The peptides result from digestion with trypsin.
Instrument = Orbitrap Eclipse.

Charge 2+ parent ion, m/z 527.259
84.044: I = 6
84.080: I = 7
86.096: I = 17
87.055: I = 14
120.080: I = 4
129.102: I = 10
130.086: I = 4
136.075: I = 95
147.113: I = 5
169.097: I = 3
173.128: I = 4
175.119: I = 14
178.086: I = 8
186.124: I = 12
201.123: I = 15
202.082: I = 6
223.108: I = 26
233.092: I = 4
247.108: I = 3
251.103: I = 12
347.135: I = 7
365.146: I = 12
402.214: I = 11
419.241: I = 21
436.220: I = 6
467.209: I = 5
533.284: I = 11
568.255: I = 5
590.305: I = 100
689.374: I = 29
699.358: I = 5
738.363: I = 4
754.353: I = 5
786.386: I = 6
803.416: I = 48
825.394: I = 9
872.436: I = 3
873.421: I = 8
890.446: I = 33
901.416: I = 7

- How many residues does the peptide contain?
  9 residues long.

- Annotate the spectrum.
  590.305  y5
136.075  Y immonium
803.416  y7
890.446  y8
689.374  y6
223.108  a2
419.241  y3
87.055  N immonium
175.119  y1
365.146  b3
251.103  b2
402.214  y7^2+
533.284  y4
873.421  y8-NH3
347.135  b3-H2O
786.386  y7-NH3
202.082  int SN
120.080  F immonium
233.092  b2-H2O
872.436  y8-H2O

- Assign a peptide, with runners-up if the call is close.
  YSNVGNPFR
Conf.: 99%
Other possibilities: none